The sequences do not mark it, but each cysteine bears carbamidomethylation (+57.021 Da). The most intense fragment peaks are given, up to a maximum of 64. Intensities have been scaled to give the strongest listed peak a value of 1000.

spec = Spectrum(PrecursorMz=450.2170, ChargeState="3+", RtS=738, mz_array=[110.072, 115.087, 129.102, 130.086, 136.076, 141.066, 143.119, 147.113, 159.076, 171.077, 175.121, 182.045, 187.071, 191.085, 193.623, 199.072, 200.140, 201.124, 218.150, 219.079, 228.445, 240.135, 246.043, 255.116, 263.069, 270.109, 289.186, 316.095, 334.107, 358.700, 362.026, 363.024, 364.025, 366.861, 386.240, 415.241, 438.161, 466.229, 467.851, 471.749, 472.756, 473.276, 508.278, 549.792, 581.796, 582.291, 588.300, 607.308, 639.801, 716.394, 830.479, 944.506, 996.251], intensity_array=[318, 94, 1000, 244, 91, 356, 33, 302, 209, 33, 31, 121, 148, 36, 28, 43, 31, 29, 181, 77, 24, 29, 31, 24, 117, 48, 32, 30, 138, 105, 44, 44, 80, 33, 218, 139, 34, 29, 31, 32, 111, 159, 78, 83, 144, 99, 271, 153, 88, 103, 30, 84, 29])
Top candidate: ADM[Oxidation]ADLKDSPAAK - 0.99
Modifications: oxidation on M3 | Molecular formula: C55H93N15O22S | Calculated monoisotopic mass: 1347.6340 Da | Precursor error: -3.6 ppm | Bonds covered: 11 of 12 | Organism: Caulobacter vibrioides | Neutral mass: 1347.629 Da
Annotated peaks: y1 at 147.113, y2 at 218.150, y3 at 289.186, y4 at 386.240, y4(2+) at 193.623, y5 at 473.276, y6 at 588.300, y7 at 716.394, y7(2+) at 358.700, y8(2+) at 415.241, y9 at 944.506, y9(2+) at 472.756, y10(2+) at 508.278, y11(2+) at 581.796, b2 at 187.071, b3 at 334.107, y1-18 at 129.102, y1-17 at 130.086, y2-18 at 200.140, y2-17 at 201.124, y11-64(2+) at 549.792, b3-64 at 270.109, b3-18 at 316.095, a2 at 159.076, internal M[Oxidation]A-28 at 191.085, internal M[Oxidation]A at 219.079, internal PAA at 240.135, internal DM[Oxidation] at 263.069

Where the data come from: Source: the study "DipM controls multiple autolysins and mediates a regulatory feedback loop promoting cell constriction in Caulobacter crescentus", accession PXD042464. Derived from Caulobacter vibrioides. Sample conditions: strain: NA1000 derivative; material: cells; extract: anti-FLAG co-immunoprecipitation after formaldehyde crosslinking. Peptides were produced with trypsin as the protease. The peptide ions were fragmented by HCD; the mass spectrometer was Q Exactive Plus.